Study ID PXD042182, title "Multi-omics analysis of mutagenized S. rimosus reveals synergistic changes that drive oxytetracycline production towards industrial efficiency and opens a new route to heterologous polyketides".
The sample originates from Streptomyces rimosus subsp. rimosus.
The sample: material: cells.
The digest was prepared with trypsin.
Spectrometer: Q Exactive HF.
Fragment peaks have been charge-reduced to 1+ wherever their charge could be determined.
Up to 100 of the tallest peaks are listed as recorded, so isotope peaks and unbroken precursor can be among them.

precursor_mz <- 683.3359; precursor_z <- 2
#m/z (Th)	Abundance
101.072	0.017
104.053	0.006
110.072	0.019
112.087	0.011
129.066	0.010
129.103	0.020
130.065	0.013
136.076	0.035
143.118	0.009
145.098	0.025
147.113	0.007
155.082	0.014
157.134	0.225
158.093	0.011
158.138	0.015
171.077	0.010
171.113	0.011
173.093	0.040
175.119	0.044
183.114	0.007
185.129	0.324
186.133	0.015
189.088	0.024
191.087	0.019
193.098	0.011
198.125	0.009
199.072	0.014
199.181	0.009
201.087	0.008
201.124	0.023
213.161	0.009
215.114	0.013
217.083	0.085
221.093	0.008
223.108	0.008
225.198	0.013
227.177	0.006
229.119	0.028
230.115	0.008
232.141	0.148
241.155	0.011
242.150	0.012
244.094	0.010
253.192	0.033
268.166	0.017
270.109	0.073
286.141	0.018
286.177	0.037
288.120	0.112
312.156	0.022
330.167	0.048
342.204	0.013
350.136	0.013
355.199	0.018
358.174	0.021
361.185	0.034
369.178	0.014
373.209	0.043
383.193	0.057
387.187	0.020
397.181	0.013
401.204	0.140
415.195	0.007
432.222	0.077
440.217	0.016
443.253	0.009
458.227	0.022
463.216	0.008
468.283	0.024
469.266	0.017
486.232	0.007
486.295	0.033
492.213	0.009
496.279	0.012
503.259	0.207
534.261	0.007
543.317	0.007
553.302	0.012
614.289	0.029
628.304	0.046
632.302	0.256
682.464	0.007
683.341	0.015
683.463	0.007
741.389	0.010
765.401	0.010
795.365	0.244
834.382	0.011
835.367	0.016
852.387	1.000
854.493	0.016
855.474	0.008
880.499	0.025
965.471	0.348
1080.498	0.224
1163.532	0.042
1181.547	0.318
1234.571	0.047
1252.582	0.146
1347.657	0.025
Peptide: IATDLGYEAAEGR
P(correct): 0.99
Bonds covered: 12 of 12
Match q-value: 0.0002
Species: Streptomyces rimosus
Neutral mass: 1364.657 Da
Peak assignments: 112.087 imm R-NH3 | 136.076 imm Y | 143.118 internal-LG-CO | 145.098 internal-AT-CO | 155.082 internal-AT-H2O | 157.134 a2 | 158.093 y1-NH3 | 158.138 a2 isotope | 171.113 internal-LG | 173.093 internal-AT | 175.119 y1 | 185.129 b2 | 186.133 b2 isotope | 189.088 internal-TD-CO | 193.098 internal-GY-CO | 199.072 internal-TD-H2O | 201.087 internal-EA | 201.124 internal-DL-CO | 215.114 y2-NH3 | 217.083 internal-TD | 221.093 internal-GY | 229.119 internal-DL | 232.141 y2 | 268.166 b3-H2O | 270.109 internal-ATD-H2O | 286.141 internal-DLG | 286.177 b3 | 288.120 internal-ATD | 312.156 internal-TDL-H2O | 330.167 internal-TDL | 350.136 internal-GYE | 361.185 y3 | 373.209 a4 | 383.193 b4-H2O | 387.187 internal-TDLG | 401.204 b4 | 415.195 y4-NH3 | 432.222 y4 | 486.232 y5-NH3 | 496.279 b5-H2O | 503.259 y5 | 553.302 b6-H2O | 614.289 y6-H2O | 632.302 y6 | 683.341 precursor++ | 795.365 y7 | 834.382 y8-H2O | 835.367 y8-NH3 | 852.387 y8 | 965.471 y9 | 1080.498 y10 | 1163.532 y11-H2O | 1181.547 y11 | 1234.571 y12-H2O | 1252.582 y12